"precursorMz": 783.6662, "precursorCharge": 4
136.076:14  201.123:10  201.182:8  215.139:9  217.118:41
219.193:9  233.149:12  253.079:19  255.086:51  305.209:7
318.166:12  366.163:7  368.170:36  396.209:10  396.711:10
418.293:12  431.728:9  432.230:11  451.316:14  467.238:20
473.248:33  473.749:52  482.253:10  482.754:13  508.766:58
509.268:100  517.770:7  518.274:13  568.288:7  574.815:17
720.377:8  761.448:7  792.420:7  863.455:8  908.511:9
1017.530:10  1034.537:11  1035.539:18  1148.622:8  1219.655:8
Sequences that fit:
#1 (itraq8)-IQTNFPEYELIDGYWEIHQK(itraq8) [60%]
Neutral mass: 3130.636 Da
Assignments:
136.076:14[imm. Y]  201.123:10[?]  201.182:8[?]  215.139:9[?]  217.118:41[?]
219.193:9[?]  233.149:12[?]  253.079:19[?]  255.086:51[?]  305.209:7[?]
318.166:12[?]  366.163:7[?]  368.170:36[?]  396.209:10[?]  396.711:10[?]
418.293:12[b1]  431.728:9[?]  432.230:11[?]  451.316:14[y1]  467.238:20[?]
473.248:33[?]  473.749:52[?]  482.253:10[?]  482.754:13[?]  508.766:58[?]
509.268:100[?]  517.770:7[?]  518.274:13[?]  568.288:7[?]  574.815:17[?]
720.377:8[?]  761.448:7[b4]  792.420:7[?]  863.455:8[?]  908.511:9[b5]
1017.530:10[?]  1034.537:11[?]  1035.539:18[?]  1148.622:8[?]  1219.655:8[?]

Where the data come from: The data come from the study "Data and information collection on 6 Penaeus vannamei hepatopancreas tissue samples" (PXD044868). The biological source of the sample is Penaeus vannamei. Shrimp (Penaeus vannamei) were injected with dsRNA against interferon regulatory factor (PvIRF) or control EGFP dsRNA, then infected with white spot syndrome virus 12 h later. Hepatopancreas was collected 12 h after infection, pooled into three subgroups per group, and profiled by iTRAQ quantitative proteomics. Conditions of this sample: material: hepatopancreas; treatment: white spot syndrome virus infection; time: 12 h post infection. The enzyme used for digestion was trypsin. Measurements were performed with Q Exactive HF as the instrument.